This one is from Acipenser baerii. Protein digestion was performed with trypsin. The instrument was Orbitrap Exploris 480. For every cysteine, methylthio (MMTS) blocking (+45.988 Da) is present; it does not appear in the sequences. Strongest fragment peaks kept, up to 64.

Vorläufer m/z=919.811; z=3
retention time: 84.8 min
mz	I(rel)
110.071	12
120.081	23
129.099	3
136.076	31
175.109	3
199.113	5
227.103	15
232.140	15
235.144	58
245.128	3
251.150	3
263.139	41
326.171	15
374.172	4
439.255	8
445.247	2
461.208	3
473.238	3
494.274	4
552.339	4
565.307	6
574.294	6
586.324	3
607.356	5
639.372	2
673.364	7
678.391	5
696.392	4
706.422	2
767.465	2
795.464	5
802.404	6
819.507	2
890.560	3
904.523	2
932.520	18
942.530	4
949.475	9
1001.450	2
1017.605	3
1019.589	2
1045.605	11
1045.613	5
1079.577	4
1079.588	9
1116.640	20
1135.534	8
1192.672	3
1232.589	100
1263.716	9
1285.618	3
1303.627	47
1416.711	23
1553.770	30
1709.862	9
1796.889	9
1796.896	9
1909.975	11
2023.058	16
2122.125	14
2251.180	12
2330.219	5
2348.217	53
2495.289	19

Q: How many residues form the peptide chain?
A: Length: 25 residues.

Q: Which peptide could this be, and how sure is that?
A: YVFPEVLLSGVHLAPGEFEVLNDGR
Probability: 0.99

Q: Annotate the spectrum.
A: y11 at 1232.59, a2 at 235.14, y22 at 2348.22, y12 at 1303.63, b2 at 263.14, imm Y at 136.08, y14 at 1553.77, y13 at 1416.71, imm F at 120.08, y23 at 2495.29, y19 at 2023.06, y2 at 232.14, int. PE at 227.10, int. PEV at 326.17, y20 at 2122.13, imm H at 110.07, y21 at 2251.18, y18 at 1909.98, y17 at 1796.90, y16 at 1709.86, y8 at 949.48, y10 at 1135.53, int. PEVL at 439.26, y6 at 673.36, y5 at 574.29, y7 at 802.40, y22-H2O at 2330.22, int. FPE at 374.17, int. PEVLL at 552.34, y4 at 461.21, int. VFPE at 473.24, b2-H2O at 245.13, y12-H2O at 1285.62, int. HL at 251.15, int. PEVLLS at 639.37

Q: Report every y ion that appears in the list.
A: y2, y4, y5, y6, y7, y8, y10, y11, y12, y13, y14, y16, y17, y18, y19, y20, y21, y22 and y23.